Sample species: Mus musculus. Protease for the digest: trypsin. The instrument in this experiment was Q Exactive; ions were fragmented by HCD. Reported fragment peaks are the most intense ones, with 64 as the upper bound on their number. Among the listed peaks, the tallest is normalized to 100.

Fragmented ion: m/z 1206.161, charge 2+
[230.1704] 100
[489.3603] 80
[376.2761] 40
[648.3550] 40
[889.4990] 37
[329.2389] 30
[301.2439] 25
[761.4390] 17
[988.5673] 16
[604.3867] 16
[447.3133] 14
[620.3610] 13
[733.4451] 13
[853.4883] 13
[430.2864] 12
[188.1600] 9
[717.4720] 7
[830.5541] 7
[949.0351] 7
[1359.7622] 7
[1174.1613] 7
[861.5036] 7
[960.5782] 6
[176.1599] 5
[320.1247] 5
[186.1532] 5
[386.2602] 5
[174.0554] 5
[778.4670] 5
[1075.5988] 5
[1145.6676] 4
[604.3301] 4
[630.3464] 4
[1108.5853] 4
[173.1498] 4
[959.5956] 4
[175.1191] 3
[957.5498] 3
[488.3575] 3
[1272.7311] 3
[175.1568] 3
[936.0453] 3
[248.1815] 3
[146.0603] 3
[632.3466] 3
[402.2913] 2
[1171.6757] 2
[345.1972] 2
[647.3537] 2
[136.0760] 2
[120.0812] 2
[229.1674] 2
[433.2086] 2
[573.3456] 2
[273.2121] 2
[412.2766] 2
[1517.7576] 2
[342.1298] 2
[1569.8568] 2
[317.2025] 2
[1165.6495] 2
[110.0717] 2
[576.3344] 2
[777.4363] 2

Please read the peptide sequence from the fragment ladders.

Precursor (2+) at m/z 1206.161: neutral mass 2410.307 Da.

y ladder, starting at 19.018 for water plus a proton, read from the C-terminus:
y1 376.2761: +357.2583 = K(+229.16)
y2 489.3603: +113.0842 = L/I
y3 604.3867: +115.0264 = D
y4 717.4720: +113.0853 = L/I
y5 830.5541: +113.0821 = L/I
y6 959.5956: +129.0415 = E
From the final y ion to the full peptide (MH+): 1451.72 = a gap of unknown composition

b ladder from the N-terminus, baseline proton = 1.007:
b1 329.2389: +328.2316 = V with the terminal +229.16
b2 430.2864: +101.0475 = T
b 648.3550: +218.0686 = perhaps A + M(+15.99), or M + S (order unknown)
b 761.4390: +113.0840 = L/I
b 889.4990: +128.0600 = Q
b 988.5673: +99.0683 = V
b 1075.5988: +87.0315 = S

Given the precursor mass, the b ion at 1075.5988 and the y ion at 959.5956 break bonds that are 377.13 apart: a gap of unknown composition

These steps get as far as [TMT6plex]-VT{218.0686}LQVS{377.13}ELLDLK[TMT6plex], leaving the gaps open. I and L are not distinguished.

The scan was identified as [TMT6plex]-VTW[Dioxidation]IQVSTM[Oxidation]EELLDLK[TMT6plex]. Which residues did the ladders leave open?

218.0686 Da is W[Dioxidation], whose residues add up to 218.069.
377.13 Da is TM[Oxidation]E, whose residues add up to 377.126.
Whole peptide: calculated 2410.307 Da, measured 2410.307.

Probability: 90%
Fragment assignments:
y1: 376.2761
y2: 489.3603
y3: 604.3867
y4: 717.4720
y5: 830.5541
y6: 959.5956
b1: 329.2389
b2: 430.2864
b3: 648.3550
b4: 761.4390
b5: 889.4990
b6: 988.5673
b7: 1075.5988
y8-64: 1171.6757
y9-64: 1272.7311
y10-64: 1359.7622
b2-18: 412.2766
b3-18: 630.3464
a1: 301.2439
a2: 402.2913
a3: 620.3610
a4: 733.4451
a5: 861.5036
a6: 960.5782
p-64(2+): 1174.1613
internal-TW[Dioxidation]: 320.1247
internal-TW[Dioxidation]I: 433.2086
intact tag: 230.1704